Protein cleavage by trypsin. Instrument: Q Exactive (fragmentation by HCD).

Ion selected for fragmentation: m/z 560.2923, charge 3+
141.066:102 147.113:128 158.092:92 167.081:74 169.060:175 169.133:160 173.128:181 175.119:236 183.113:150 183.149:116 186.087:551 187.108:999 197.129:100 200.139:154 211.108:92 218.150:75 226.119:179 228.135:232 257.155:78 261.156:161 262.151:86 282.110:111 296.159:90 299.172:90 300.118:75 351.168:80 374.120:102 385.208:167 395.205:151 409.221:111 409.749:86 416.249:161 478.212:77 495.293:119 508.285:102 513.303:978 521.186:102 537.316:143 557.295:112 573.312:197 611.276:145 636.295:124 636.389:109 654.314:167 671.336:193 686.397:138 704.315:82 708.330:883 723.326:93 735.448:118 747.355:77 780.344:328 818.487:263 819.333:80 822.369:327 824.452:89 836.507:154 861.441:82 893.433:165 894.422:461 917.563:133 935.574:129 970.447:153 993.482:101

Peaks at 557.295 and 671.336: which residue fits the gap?
With a residue mass of 114.043, asparagine (N) matches the gap of 114.041.

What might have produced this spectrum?
KLGEENPSDPVPPTAK (confident)

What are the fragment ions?
147.11	y1
200.14	y2-H2O
218.15	y2
257.16	y5++
416.25	y4
495.29	y5-H2O
513.30	y5
557.30	b5
654.31	b6-NH3
671.34	b6
824.45	y8
970.45	b9

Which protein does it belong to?
Long-chain-fatty-acid--CoA ligase 1 (MMYC01_204857, A0A175W598), residues 243 to 258.

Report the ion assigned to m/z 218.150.
Assignment for m/z 218.150: y2, i.e. the last 2 residues (AK), charge 1+.